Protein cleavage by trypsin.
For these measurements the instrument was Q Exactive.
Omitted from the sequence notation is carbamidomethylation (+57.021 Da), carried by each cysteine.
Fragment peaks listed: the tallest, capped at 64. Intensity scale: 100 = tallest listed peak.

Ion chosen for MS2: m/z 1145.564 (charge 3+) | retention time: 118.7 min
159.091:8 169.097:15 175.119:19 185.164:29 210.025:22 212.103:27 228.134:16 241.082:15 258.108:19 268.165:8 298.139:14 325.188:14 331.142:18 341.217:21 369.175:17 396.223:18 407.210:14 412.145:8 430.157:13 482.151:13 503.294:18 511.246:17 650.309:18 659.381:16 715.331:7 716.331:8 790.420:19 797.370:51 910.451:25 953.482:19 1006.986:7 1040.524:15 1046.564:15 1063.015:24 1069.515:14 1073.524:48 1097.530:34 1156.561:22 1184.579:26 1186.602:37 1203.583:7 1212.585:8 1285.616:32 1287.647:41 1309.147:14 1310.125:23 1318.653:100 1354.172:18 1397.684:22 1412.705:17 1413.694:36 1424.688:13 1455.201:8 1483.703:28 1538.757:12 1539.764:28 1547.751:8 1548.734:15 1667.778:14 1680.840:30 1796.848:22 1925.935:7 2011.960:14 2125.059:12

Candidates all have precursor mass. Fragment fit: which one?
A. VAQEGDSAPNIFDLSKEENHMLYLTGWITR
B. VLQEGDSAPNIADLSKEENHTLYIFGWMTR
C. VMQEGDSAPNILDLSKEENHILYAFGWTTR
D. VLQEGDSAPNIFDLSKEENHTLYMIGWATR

VLQEGDSAPNIADLSKEENHTLYIFGWMTR, listed as B.

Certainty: 0.99
Fragment ions: 175.119 y1+, 407.210 y3+, 650.309 y5+, 797.370 y6+, 910.451 y7+, 1073.524 y8+, 1186.602 y9+, 1287.647 y10+, 1424.688 y11+, 1538.757 y12+, 1667.778 y13+, 1796.848 y14+, 2011.960 y16+, 2125.059 y17+, 1063.015 y17++, 1212.585 y20++, 1547.751 y27++, 341.217 b3+, 1203.583 y20-H2O++, 1309.147 y22-H2O++, 1412.705 b26-H2O++, 185.164 a2+, 325.188 PNI internal, 396.223 APNI internal, 430.157 QEGD internal, 511.246 PNIAD internal, 159.091 immonium W